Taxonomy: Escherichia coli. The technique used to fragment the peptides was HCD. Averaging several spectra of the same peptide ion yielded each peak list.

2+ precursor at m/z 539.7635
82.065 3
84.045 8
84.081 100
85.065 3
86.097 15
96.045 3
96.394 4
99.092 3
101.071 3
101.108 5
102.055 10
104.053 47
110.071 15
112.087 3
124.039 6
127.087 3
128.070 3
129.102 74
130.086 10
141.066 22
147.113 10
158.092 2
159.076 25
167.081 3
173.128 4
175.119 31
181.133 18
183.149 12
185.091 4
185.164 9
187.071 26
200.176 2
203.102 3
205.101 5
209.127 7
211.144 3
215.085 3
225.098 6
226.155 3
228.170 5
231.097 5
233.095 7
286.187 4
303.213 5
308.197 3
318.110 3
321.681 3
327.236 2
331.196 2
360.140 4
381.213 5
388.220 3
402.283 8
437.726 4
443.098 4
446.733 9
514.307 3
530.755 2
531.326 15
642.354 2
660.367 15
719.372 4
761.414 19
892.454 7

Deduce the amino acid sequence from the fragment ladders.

Since the precursor at m/z 539.7635 has charge 2+, its neutral mass is 1077.512 Da.

From the C-terminus, the y series, with water plus one proton (19.018) as its origin:
y1 175.119: +156.101 = R
y2 303.213: +128.094 = K
y3 402.283: +99.070 = V
y4 531.326: +129.043 = E
y5 660.367: +129.041 = E
y6 761.414: +101.047 = T
y7 892.454: +131.040 = M
Intact peptide (MH+) less the final y ion: 186.07 = a gap that fits W, or A + D, or E + G (order open)

b ladder as read from the N-terminus, with a proton (1.007) as the base:
b? 187.071: +186.064 = a gap that fits W, or A + D, or E + G (order open)
b? 318.110: +131.039 = M

Partial sequence: <gap 186.064>MTEEVKR.

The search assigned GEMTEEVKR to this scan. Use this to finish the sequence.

186.064 = GE (calculated 186.064)
Whole peptide: calculated 1077.512 Da, measured 1077.512.

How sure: 99%
Marked peaks:
m/z 84.045: imm E-H2O
m/z 84.081: imm K-NH3
m/z 101.108: imm K
m/z 102.055: imm E
m/z 104.053: imm M
m/z 112.087: imm R-NH3
m/z 158.092: y1-NH3
m/z 159.076: a2
m/z 175.119: y1
m/z 187.071: b2
m/z 286.187: y2-NH3
m/z 303.213: y2
m/z 318.110: b3
m/z 321.681: y5-H2O²⁺
m/z 360.140: int TEE
m/z 381.213: y6²⁺
m/z 402.283: y3
m/z 437.726: y7-H2O²⁺
m/z 446.733: y7²⁺
m/z 530.755: p-H2O²⁺
m/z 531.326: y4
m/z 642.354: y5-H2O
m/z 660.367: y5
m/z 761.414: y6
m/z 892.454: y7